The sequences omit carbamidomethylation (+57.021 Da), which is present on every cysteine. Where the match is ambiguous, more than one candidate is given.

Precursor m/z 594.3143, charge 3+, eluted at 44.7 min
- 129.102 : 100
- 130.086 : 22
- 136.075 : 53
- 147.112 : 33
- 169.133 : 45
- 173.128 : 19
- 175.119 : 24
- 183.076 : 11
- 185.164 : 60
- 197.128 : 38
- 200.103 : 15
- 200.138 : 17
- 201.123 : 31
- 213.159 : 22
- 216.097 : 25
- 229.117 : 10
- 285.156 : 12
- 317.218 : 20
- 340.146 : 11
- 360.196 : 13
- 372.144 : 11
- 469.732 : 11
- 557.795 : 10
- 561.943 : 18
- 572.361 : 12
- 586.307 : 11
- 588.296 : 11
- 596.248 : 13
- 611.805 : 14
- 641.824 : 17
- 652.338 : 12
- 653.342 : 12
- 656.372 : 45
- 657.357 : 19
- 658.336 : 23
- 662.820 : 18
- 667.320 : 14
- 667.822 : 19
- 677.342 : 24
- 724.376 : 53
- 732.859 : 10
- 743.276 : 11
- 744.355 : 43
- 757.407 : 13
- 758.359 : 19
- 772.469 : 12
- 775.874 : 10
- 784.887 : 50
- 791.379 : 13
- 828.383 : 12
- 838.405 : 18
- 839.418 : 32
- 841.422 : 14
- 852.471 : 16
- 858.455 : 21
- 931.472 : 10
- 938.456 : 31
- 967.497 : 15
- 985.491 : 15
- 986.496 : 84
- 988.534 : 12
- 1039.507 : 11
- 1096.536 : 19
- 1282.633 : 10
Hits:
#1 VLSQASVEDKPAFAYR (confidence 99%)
Precursor error: +3.1 ppm | Cleavages seen: 9 of 15 | Observed mass: 1779.921 Da | Residues the ladder does not order: S3-Q4, S6-V7, P11-Y15
Fragment assignments:
* 136.08 = imm Y
* 175.12 = y1
* 185.16 = a2
* 213.16 = b2
* 641.82 = y11 2+
* 677.34 = y12 2+
* 724.38 = y6
* 732.86 = y13-NH3 2+
* 775.87 = y14-H2O 2+
* 784.89 = y14 2+
* 841.42 = y15 2+
* 852.47 = y7
* 967.50 = y8
* 1096.54 = y9
* 1282.63 = y11

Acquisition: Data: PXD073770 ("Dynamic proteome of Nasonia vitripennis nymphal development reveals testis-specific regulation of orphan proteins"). Derived from Nasonia vitripennis. Proteins were proteolysed with trypsin. Acquisition was done on Q Exactive HF.